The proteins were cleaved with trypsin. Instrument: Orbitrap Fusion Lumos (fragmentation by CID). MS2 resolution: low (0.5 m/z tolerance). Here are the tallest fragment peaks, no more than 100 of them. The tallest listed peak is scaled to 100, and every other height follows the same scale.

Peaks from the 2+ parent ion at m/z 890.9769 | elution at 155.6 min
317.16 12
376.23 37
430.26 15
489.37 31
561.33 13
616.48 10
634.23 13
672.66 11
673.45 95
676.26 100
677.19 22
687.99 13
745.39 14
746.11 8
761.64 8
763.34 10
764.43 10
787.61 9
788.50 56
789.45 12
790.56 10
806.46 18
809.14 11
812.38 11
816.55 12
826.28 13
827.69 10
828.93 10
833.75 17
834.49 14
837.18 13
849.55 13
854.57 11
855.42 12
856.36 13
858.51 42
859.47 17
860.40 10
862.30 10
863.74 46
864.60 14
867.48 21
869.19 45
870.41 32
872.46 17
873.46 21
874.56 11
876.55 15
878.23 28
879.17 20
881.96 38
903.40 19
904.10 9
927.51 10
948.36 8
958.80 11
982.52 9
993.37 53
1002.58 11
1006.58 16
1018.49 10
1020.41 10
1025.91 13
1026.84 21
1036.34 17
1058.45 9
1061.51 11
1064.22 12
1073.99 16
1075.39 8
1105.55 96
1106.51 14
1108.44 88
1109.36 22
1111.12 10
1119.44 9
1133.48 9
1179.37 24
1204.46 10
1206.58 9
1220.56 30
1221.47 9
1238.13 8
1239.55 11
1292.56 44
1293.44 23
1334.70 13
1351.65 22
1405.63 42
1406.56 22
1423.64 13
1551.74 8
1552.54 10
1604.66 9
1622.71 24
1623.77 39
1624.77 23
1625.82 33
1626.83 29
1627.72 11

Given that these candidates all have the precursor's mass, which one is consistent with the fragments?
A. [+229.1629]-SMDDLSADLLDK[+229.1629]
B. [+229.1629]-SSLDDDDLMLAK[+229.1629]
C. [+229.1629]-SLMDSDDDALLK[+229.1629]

Answer: C

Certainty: very high
Marked peaks:
mz,ion
317.16,b1
376.23,y1
430.26,b2
489.37,y2
561.33,b3
673.45,y4
676.26,b4 or y10^2+
745.39,b5-H2O
763.34,b5
788.50,y5
789.45,y5 isotope
881.96,precursor-H2O^2+
903.40,y6
993.37,b7
1018.49,y7
1105.55,y8
1106.51,y8 isotope
1108.44,b8
1109.36,b8 isotope
1179.37,b9
1220.56,y9
1221.47,y9 isotope
1292.56,b10
1293.44,b10 isotope
1351.65,y10
1405.63,b11
1406.56,b11 isotope